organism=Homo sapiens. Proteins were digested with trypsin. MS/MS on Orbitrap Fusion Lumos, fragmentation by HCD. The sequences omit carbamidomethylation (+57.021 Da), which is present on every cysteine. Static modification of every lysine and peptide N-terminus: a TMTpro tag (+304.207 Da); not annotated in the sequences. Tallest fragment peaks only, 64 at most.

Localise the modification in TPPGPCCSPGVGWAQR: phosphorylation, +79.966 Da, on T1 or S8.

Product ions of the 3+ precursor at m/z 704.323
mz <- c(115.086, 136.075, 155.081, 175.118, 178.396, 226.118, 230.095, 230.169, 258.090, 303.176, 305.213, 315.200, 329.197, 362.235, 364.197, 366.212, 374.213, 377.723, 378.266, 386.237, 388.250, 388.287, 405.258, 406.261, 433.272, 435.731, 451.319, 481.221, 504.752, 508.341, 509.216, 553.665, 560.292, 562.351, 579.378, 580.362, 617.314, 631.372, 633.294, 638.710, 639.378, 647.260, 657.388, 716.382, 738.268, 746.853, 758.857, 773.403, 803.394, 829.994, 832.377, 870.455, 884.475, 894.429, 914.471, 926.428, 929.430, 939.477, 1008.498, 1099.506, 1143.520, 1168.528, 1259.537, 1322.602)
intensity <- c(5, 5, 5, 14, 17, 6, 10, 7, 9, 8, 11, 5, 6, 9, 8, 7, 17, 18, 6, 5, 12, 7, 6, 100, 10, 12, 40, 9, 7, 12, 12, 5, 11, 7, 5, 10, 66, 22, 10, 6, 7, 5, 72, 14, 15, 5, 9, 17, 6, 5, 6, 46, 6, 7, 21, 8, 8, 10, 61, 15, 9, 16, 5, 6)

Take b1+ at 406.261, b4+ at 657.388 and b6+ at 914.471: this evidence fits S8 and not T1. Site: S8. Peptide: TPPGPCCS(+79.97)PGVGWAQR.

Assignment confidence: very strong
Assigned peaks: 155.081 (internal-PG); 175.118 (y1+); 230.095 (internal-PC-CO); 258.090 (internal-PC); 303.176 (y2+); 305.213 (intact tag); 374.213 (y3+); 378.266 (a1+); 406.261 (b1+); 435.731 (y8++); 509.216 (internal-PPGPC); 560.292 (y4+); 617.314 (y5+); 639.378 (b4-H2O+); 657.388 (b4+); 716.382 (y6+); 773.403 (y7+); 870.455 (y8+); 914.471 (b6+); 939.477 (y9-H3PO4+); 1099.506 (y10-H3PO4+); 1143.520 (b8-H3PO4+); 1259.537 (y11-H3PO4+)